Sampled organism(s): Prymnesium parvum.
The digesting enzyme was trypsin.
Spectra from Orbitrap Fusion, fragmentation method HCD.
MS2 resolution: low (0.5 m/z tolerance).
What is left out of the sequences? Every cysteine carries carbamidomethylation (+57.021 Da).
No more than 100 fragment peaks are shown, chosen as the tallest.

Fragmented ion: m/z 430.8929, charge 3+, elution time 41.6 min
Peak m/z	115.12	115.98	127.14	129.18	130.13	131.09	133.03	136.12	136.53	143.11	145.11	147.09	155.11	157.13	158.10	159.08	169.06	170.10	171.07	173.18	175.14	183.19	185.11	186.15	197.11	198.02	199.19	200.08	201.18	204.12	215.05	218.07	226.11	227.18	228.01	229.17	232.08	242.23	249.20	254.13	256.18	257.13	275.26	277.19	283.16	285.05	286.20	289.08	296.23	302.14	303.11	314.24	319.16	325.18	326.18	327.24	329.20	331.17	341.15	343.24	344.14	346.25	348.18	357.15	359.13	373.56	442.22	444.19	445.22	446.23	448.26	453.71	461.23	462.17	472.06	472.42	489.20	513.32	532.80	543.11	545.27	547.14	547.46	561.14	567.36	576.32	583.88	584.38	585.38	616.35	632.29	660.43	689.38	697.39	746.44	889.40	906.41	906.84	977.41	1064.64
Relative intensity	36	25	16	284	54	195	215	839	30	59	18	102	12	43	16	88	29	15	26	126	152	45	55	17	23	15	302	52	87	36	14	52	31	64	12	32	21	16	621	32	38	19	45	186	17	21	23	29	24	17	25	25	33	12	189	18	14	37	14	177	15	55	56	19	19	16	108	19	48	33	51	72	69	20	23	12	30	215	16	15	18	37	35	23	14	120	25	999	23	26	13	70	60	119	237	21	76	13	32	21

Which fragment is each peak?
- y1, 147.09
- y2, 275.26
- y3, 346.25
- y4, 461.23
- y5, 576.32
- y6, 689.38
- y7, 746.44
- y7+++, 249.20
- y8, 906.41
- y8++, 453.71
- y9, 977.41
- y9++, 489.20
- y10, 1064.64
- b2, 227.18
- b3, 314.24
- y8-NH3, 889.40
- b3-H2O, 296.23
- b7-H2O, 697.39
- a2, 199.19
- a3, 286.20
- y1-H2O or y2-H2O++, 129.18
- y4 isotope, 462.17

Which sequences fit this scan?
LLSACGLDDAKK (confident, 99%)